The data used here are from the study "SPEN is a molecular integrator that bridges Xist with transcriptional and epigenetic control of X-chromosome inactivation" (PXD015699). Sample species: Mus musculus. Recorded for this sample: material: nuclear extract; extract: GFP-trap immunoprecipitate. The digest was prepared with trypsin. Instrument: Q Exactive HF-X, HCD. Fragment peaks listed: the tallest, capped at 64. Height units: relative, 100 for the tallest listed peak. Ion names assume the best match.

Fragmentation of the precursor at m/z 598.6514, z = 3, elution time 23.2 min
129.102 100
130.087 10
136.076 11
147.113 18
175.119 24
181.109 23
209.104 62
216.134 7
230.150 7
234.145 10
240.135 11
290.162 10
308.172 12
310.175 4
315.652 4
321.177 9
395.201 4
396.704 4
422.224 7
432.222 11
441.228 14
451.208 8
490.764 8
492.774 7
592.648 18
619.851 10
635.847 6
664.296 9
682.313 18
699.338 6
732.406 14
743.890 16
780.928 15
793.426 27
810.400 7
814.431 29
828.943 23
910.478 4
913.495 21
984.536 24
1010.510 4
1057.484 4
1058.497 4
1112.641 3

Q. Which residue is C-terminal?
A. That is lysine (K).

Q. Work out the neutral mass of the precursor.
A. Applying (m/z − 1.00728) × 3 yields 1792.932 Da.

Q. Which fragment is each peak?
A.
y1 +K	147.11
y2 +S	234.15
y3 +S	321.18
y4 +T	422.22
y7 +TKY	814.43
y8 +V	913.50
y9 +A	984.54
y9++	492.77
y10 +K	1112.64
y12++ +GT	635.85
y14++ +SE	743.89
y15++ +V	793.43
y16++ +A	828.94
b2 +HA	209.10
b3 +V	308.17
b4 +S	395.20
b7 +EGT	682.31
b9++ +KA	441.23
b10++ +V	490.76
y1-H2O	129.10
y1-NH3	130.09
y2-H2O	216.13
b3-H2O	290.16
b7-H2O	664.30
b8-H2O++	396.70
b9-H2O++	432.22
a2	181.11
precursor-H2O+++	592.65
int(TK)	230.15
Imm-Y	136.08

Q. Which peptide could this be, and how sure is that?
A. HAVSEGTKAVTKYTSSK (prob. 99%)

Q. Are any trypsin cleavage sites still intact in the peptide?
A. n = 2; after K8 and K12.

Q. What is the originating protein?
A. H2B.U histone 2 (H2bu2, Q9D2U9), residues 110 to 126 (shared; other genes: 10).